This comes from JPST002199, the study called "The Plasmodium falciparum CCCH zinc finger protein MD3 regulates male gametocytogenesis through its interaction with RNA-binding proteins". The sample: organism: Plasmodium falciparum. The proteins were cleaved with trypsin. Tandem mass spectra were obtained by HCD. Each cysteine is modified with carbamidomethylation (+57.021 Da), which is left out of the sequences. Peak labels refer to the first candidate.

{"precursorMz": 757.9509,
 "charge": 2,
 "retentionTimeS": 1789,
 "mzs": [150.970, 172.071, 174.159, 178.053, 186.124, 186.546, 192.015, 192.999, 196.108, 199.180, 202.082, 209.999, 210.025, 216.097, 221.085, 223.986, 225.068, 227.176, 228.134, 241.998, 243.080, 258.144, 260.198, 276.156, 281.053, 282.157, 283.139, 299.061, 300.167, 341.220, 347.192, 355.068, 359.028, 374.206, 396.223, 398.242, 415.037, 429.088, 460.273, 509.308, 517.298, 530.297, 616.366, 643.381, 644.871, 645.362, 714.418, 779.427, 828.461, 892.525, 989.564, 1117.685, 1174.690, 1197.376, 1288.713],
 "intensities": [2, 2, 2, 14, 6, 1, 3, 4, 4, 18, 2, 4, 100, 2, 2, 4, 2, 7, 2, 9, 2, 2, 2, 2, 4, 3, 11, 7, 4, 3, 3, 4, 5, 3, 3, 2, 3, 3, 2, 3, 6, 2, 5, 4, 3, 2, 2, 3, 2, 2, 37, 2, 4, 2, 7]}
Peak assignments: 276.156 = y2 +EK; 347.192 = y3 +A; 460.273 = y4 +L; 517.298 = y5 +G; 616.366 = y6 +V; 779.427 = y7 +Y; 892.525 = y8 +L; 989.564 = y9 +P; 1174.690 = y11 +GK; 1288.713 = y12 +N; 644.871 = y12++; 227.176 = b2 +II; 341.220 = b3 +N; 398.242 = b4 +G; 258.144 = y2-H2O; 509.308 = b5-NH3; 199.180 = a2; 300.167 = int NGK; 374.206 = int PLY; 530.297 = int PLYVG; 643.381 = int PLYVGL
Candidates, best first:
* IINGKPLYVGLAEK - 99%
Theoretical neutral mass: 1513.8868 Da; Mass error: +0.3 ppm; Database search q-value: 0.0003; Order not fixed by the main ion series: E13-K14